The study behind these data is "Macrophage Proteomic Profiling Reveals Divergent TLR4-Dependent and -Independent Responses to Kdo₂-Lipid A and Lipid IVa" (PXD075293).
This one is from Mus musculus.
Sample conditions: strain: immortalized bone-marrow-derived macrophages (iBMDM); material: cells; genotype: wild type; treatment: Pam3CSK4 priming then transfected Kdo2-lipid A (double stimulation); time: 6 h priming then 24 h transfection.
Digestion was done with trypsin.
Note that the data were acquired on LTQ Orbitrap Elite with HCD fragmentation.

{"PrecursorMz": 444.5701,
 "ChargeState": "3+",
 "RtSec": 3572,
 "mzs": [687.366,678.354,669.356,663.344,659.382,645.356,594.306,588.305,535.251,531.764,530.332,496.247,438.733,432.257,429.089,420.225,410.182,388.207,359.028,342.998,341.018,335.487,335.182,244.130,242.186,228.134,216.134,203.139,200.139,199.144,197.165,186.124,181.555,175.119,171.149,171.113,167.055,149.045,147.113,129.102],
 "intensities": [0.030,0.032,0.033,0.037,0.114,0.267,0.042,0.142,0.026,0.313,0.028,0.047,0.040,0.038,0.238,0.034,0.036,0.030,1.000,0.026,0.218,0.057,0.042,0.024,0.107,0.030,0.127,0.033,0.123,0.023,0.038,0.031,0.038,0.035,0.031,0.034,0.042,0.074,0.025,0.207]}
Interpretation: [+57.0215]-VIADNVKDWSK
Confidence: 90%
Theoretical neutral mass: 1330.6881 Da; Mass error: +0.3 ppm; Cleavages seen: 8 of 10; Species: Mus musculus; Neutral mass: 1330.688 Da; Residues the ladder does not order: N5-V6, W9-S10
Interpreted peaks: 129.102: a1 | 147.113: y1 | 216.134: y2-H2O | 242.186: a2 | 420.225: y3 | 438.733: y7++ | 496.247: y8++ | 531.764: y9++ | 535.251: y4 | 588.305: y10++ | 663.344: y5 | 669.356: b6